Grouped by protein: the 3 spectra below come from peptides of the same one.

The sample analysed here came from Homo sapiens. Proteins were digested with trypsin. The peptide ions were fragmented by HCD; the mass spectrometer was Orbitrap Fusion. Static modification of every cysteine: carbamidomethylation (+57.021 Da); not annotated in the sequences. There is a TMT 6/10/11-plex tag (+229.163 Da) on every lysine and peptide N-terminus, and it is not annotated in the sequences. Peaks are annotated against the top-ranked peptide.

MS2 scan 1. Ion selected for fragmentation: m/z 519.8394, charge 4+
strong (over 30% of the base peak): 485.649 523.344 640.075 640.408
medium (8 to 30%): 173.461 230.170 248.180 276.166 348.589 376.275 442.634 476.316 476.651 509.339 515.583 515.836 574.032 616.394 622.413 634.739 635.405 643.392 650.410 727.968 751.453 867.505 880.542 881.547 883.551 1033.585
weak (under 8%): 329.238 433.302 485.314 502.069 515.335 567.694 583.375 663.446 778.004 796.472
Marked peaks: 485.649 b7+++, 523.344 y2, 230.170 intact tag, 376.275 y1, 515.583 prec-NH3++++, 515.836 prec-NH3++++ M+1, 622.413 y3, 442.634 b6+++, 1033.585 y7, 727.968 b7++, 751.453 y4, 348.589 b3+++, 583.375 y9+++, 567.694 b9+++, 515.335 prec-H2O++++, 329.238 b1, 663.446 b6++
Best hit: VKKPGQEVFK
Confidence in the match: very high, 99%
Other contenders: none

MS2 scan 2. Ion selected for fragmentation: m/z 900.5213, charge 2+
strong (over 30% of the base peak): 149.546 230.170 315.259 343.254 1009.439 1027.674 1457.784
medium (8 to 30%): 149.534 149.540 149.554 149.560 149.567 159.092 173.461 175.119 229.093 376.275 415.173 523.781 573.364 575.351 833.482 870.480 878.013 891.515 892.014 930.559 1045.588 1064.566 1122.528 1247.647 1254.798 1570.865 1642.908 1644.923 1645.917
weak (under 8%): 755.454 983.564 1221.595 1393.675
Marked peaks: 1457.784 y13, 343.254 b1, 230.170 intact tag, 315.259 a1, 930.559 y8, 892.014 prec-NH3++, 1045.588 y9, 175.119 y1, 891.515 prec-H2O++, 1247.647 y11, 575.351 y5, 870.480 b6, 983.564 b7, 755.454 b5
Best hit: LPLSDDLLESLLSR
Confidence in the match: very high, 99%
Other contenders: none

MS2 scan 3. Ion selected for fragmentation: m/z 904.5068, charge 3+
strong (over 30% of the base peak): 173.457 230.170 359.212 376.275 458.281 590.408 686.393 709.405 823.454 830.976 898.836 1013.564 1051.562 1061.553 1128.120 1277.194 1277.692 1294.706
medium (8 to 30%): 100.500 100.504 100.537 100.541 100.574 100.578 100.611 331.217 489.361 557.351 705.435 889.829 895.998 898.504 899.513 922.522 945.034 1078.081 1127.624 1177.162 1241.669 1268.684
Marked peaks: 1277.692 y9-NH3, 1061.553 b16++, 830.976 y12++, 1051.562 b7, 590.408 y3, 686.393 b4, 1294.706 y9, 230.170 intact tag, 376.275 y1, 1128.120 y17++ M+1, 1013.564 y15++, 359.212 b1, 898.836 prec-NH3+++, 458.281 b2, 709.405 b10++, 823.454 b5, 557.351 b3, 1078.081 y16++, 1177.162 y18++, 1127.624 y17++, 945.034 y14++, 922.522 b6, 898.504 prec-H2O+++, 705.435 y4, 489.361 y2, 331.217 a1
Best hit: EVVEHVEPLRPYESLDTLK
Confidence in the match: very high, 99%
Other contenders: none

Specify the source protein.
EF-hand domain-containing family member C2 (EFHC2, Q5JST6).

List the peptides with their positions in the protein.
EVVEHVEPLRPYESLDTLK (202-220), VKKPGQEVFK (487-496), LPLSDDLLESLLSR (668-681).

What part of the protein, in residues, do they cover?
Coverage by residue: 43 of 749 (6%).